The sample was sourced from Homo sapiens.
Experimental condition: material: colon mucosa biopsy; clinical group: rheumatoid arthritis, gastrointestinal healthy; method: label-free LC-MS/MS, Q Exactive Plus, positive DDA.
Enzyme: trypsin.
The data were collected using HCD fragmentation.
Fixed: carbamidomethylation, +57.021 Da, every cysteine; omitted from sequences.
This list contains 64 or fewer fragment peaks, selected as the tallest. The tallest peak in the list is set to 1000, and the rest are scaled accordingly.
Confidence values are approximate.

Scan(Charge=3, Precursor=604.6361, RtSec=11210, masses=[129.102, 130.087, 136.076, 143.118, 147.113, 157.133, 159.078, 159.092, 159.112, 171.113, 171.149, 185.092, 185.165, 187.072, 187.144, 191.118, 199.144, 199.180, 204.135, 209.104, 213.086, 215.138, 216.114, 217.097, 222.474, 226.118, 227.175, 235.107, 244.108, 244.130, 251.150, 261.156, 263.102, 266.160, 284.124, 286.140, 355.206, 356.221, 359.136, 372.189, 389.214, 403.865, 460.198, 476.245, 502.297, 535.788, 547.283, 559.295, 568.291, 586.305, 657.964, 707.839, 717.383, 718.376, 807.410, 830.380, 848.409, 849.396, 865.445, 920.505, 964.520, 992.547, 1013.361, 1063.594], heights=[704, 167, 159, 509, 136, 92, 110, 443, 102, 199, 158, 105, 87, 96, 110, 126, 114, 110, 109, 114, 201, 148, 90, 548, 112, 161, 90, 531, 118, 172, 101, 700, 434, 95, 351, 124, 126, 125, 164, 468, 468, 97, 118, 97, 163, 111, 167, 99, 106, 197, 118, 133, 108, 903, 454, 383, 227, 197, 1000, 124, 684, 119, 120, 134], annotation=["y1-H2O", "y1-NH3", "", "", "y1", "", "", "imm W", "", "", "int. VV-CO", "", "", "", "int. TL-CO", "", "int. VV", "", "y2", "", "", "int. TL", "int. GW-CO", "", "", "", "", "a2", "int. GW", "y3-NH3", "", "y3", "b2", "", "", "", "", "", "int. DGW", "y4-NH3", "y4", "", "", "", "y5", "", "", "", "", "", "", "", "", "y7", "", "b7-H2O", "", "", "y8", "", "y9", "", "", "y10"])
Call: FDGWDKVVFN[Deamidated]TLQGGK - almost certain, 99%
Monoisotopic mass: 1810.8890 Da
Source protein: Galectin-4 (LGALS4, P56470)
Protein's organism: Homo sapiens
Observed mass: 1810.886 Da
Order not shown by the fragments: F1-D2, G3-K6, N10-T11